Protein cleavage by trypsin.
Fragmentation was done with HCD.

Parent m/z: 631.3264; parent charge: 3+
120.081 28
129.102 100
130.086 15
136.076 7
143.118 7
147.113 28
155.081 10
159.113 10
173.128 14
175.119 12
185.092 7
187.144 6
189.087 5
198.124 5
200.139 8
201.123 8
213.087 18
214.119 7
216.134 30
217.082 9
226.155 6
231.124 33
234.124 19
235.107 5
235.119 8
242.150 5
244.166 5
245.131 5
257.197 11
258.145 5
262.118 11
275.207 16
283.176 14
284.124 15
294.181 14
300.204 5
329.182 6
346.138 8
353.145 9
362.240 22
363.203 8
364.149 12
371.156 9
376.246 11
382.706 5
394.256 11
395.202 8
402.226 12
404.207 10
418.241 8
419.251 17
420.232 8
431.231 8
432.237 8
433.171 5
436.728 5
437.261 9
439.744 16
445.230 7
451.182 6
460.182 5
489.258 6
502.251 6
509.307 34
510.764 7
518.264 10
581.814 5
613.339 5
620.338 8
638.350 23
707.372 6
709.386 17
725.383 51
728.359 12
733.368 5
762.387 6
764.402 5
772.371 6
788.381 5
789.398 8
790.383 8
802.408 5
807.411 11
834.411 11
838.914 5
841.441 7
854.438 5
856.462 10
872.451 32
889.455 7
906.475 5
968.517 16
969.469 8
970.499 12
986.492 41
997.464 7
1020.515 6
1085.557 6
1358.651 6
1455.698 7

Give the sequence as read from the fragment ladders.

The precursor m/z of 631.3264 at charge 3+ translates to a neutral mass of 1890.957 Da.

y series, reading in from the C-terminus, initial value water plus a proton (19.018):
y1 147.113: +128.095 = K
y2 275.207: +128.094 = K
y3 362.240: +87.033 = S
y4 509.307: +147.067 = F
y5 638.350: +129.043 = E
y6 725.383: +87.033 = S
y7 872.451: +147.068 = F
y8 986.492: +114.041 = N
y9 1085.557: +99.065 = V
y 1358.651: +273.094 = a gap that may be S + W (this step gives no order)
y 1455.698: +97.047 = P
The gap from the last y ion to the whole peptide (MH+) is 436.27, which corresponds to a gap (residues unknown)

b fragments, read from the N-terminus, starting with one proton (1.007):
b 300.204: +299.197 = a gap (residues unknown)
b 437.261: +137.057 = H
b 807.411: +370.150 = a gap (residues unknown)
b 906.475: +99.064 = V
b 1020.515: +114.040 = N

Together the steps give (299.197 Da)HP(273.094 Da)VNFSEFSKK, with each open stretch written as its mass.

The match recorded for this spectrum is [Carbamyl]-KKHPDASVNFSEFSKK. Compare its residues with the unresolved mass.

The gap of 299.197 is [Carbamyl]-KK, calculated 299.196.
The gap of 273.094 is DAS, calculated 273.096.
Whole peptide: calculated 1890.959 Da, measured 1890.957.

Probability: 99%
Explained peaks: 129.102 (y1-H2O); 725.383 (y6); 986.492 (y8); 509.307 (y4); 872.451 (y7); 216.134 (internal SK); 147.113 (y1); 120.081 (F immonium); 638.350 (y5); 362.240 (y3); 234.124 (internal NF-CO); 213.087 (internal PD); 419.251 (b3-H2O); 275.207 (y2); 130.086 (y1-NH3); 284.124 (internal PDA); 283.176 (b2-NH3); 728.359 (y13++); 364.149 (internal FSE); 257.197 (y2-H2O); 262.118 (internal NF); 807.411 (b7); 404.207 (b7++); 371.156 (internal PDAS); 437.261 (b3); 217.082 (internal SE); 235.119 (internal HP); 789.398 (b7-H2O); 346.138 (internal FSE-H2O); 363.203 (internal FSK); 420.232 (b3-NH3); 790.383 (b7-NH3); 969.469 (y8-NH3); 395.202 (b7-H2O++); 620.338 (y5-H2O); 1455.698 (y13); 510.764 (b9++); 185.092 (internal PD-CO); 214.119 (internal VN); 445.230 (b8-NH3++); 889.455 (b8-NH3); 1085.557 (y9); 502.251 (b9-NH3++); 451.182 (internal SEFS); 707.372 (y6-H2O); 1020.515 (b9); 1358.651 (y12); 300.204 (b2); 189.087 (internal SE-CO); 854.438 (y7-H2O); 788.381 (y14-NH3++); 436.728 (y7++); 198.124 (internal SK-H2O); 906.475 (b8); 258.145 (internal ASV); 235.107 (internal FS)